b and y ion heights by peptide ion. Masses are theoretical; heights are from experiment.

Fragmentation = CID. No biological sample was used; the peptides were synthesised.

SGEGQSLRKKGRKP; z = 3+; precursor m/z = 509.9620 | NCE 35
<peaks>
145.061 | 1 (b2)
200.637 | 1 (y3++)
229.148 | 1 (y4++)
244.166 | 1 (y2)
274.103 | 4 (b3)
293.195 | 5 (y5++)
331.125 | 1 (b4)
357.243 | 2 (y6++)
400.267 | 1 (y3)
408.204 | 1 (b8++)
435.293 | 9 (y7++)
457.288 | 12 (y4)
459.183 | 2 (b5)
491.835 | 9 (y8++)
535.351 | 26 (y9++)
536.299 | 22 (b10++)
546.215 | 1 (b6)
564.810 | 1 (b11++)
585.383 | 9 (y5)
599.381 | 10 (y10++)
627.891 | 100 (y11++)
642.860 | 2 (b12++)
659.299 | 1 (b7)
692.413 | 44 (y12++)
706.908 | 12 (b13++)
713.478 | 4 (y6)
720.923 | 10 (y13++)
815.401 | 2 (b8)
943.496 | 4 (b9)
982.663 | 1 (y8)
</peaks>

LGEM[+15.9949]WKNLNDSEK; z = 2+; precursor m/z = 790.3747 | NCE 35
<peaks>
276.155 | 7 (y2)
300.155 | 6 (b3)
353.174 | 2 (y6++)
363.187 | 53 (y3)
381.186 | 1 (b6++)
410.196 | 4 (y7++)
438.208 | 3 (b7++)
447.191 | 18 (b4)
474.243 | 15 (y8++)
478.214 | 14 (y4)
494.750 | 2 (b8++)
592.257 | 38 (y5)
609.285 | 27 (b10++)
633.270 | 28 (b5)
640.801 | 34 (y10++)
705.322 | 52 (y11++)
705.341 | 52 (y6)
733.833 | 13 (y12++)
761.365 | 28 (b6)
819.384 | 100 (y7)
875.408 | 10 (b7)
947.479 | 60 (y8)
988.492 | 11 (b8)
1102.535 | 11 (b9)
1133.559 | 41 (y9)
1217.562 | 66 (b10)
1280.594 | 2 (y10)
1304.594 | 5 (b11)
1433.637 | 21 (b12)
1466.658 | 1 (y12)
</peaks>

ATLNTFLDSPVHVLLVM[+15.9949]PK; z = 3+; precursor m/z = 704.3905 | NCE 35
<peaks>
244.166 | 1 (y2)
286.176 | 1 (b3)
302.180 | 1 (y5++)
391.201 | 4 (y3)
400.219 | 6 (b4)
408.257 | 1 (y7++)
476.786 | 6 (y8++)
490.269 | 7 (y4)
501.267 | 7 (b5)
526.320 | 2 (y9++)
574.847 | 17 (y10++)
603.353 | 20 (y5)
618.363 | 45 (y11++)
648.335 | 12 (b6)
675.876 | 32 (y12++)
698.367 | 1 (b13++)
716.438 | 10 (y6)
732.418 | 91 (y13++)
754.909 | 6 (b14++)
761.419 | 5 (b7)
805.952 | 100 (y14++)
811.451 | 4 (b15++)
815.506 | 5 (y7)
856.476 | 72 (y15++)
876.446 | 10 (b8)
913.498 | 100 (y16++)
934.503 | 2 (b17++)
952.565 | 2 (y8)
963.478 | 6 (b9)
970.040 | 59 (y17++)
983.029 | 1 (b18++)
1020.564 | 1 (y18++)
1051.633 | 1 (y9)
1060.531 | 1 (b10)
1148.686 | 1 (y10)
1159.599 | 1 (b11)
1235.718 | 1 (y11)
1296.658 | 1 (b12)
1350.745 | 1 (y12)
1463.829 | 1 (y13)
1508.811 | 1 (b14)
1610.897 | 1 (y14)
</peaks>

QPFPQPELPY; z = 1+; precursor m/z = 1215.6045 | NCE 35
<peaks>
373.187 | 97 (b3)
392.218 | 5 (y3)
470.240 | 40 (b4)
598.298 | 13 (b5)
618.313 | 99 (y5)
695.351 | 7 (b6)
746.372 | 2 (y6)
824.394 | 17 (b7)
843.425 | 100 (y7)
937.478 | 89 (b8)
990.493 | 79 (y8)
1034.531 | 61 (b9)
1087.546 | 9 (y9)
</peaks>

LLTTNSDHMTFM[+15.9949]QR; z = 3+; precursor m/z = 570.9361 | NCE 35
<peaks>
175.119 | 6 (y1)
225.610 | 2 (y3++)
227.175 | 75 (b2)
299.144 | 1 (y4++)
303.178 | 2 (y2)
328.223 | 11 (b3)
415.188 | 6 (y6++)
429.271 | 5 (b4)
441.719 | 5 (b8++)
450.213 | 2 (y3)
483.718 | 86 (y7++)
507.240 | 6 (b9++)
541.231 | 15 (y8++)
584.747 | 21 (y9++)
597.281 | 1 (y4)
630.346 | 10 (b6)
631.298 | 5 (b11++)
641.769 | 64 (y10++)
692.293 | 100 (y11++)
698.329 | 2 (y5)
745.373 | 2 (b7)
768.845 | 5 (b13++)
829.370 | 7 (y6)
882.432 | 5 (b8)
966.428 | 3 (y7)
1013.472 | 1 (b9)
1114.520 | 1 (b10)
1168.487 | 1 (y9)
1282.530 | 1 (y10)
</peaks>